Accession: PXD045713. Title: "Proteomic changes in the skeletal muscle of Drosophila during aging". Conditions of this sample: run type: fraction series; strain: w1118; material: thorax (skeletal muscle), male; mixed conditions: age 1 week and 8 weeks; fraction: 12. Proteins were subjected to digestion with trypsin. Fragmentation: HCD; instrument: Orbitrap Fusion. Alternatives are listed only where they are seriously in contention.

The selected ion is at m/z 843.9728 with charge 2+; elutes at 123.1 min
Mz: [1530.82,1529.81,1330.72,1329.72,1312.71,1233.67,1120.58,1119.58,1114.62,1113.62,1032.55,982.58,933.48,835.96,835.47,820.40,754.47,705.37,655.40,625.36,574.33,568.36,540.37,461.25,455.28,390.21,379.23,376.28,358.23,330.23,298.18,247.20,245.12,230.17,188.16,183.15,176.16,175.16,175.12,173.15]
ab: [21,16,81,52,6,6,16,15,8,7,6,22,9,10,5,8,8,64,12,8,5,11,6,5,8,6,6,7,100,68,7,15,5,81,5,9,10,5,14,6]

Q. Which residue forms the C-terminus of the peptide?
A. R = arginine.

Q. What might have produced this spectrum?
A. (tmt)-QPISVLDMLAGASR
Estimated probability: 99%

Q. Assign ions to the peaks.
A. {"175.12": "y_1", "230.17": "tag ion", "245.12": "y_2-NH3", "298.18": "int(PIS)", "330.23": "a_1", "358.23": "b_1", "390.21": "y_4", "455.28": "b_2", "461.25": "y_5", "540.37": "a_3", "568.36": "b_3", "574.33": "y_6", "625.36": "int(PISVLD)", "655.40": "b_4", "705.37": "y_7", "754.47": "b_5", "820.40": "y_8", "835.47": "prec-NH3(2+)", "835.96": "prec-NH3(2+)+i", "933.48": "y_9", "982.58": "b_7", "1032.55": "y_10", "1113.62": "b_8", "1114.62": "b_8+i", "1119.58": "y_11", "1120.58": "y_11+i", "1329.72": "y_13", "1330.72": "y_13+i"}